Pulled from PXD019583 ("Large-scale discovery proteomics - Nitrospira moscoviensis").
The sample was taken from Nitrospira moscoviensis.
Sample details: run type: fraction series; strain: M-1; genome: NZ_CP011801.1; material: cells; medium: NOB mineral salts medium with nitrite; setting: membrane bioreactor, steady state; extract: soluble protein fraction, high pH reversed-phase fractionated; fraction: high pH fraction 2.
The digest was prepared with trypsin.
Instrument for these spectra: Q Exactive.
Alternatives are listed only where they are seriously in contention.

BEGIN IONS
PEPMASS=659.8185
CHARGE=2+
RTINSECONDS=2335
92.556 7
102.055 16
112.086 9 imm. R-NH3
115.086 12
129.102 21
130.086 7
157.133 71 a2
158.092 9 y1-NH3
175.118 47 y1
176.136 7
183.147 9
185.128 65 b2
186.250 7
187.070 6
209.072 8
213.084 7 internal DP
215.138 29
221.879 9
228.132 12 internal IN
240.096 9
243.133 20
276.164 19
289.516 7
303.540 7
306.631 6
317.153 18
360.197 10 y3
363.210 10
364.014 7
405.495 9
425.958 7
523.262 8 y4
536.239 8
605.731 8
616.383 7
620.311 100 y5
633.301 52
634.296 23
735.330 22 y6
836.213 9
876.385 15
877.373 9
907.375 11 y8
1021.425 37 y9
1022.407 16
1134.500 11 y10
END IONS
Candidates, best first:
#1 AIINGDDPYGQR (confidence 99%)
Bond coverage: 8 of 11; Protein match: UDP-N-acetylmuramoyl-L-alanyl-D-glutamate--2,6-diaminopimelate ligase (murE, A0A0K2G7X0); Neutral mass: 1317.622 Da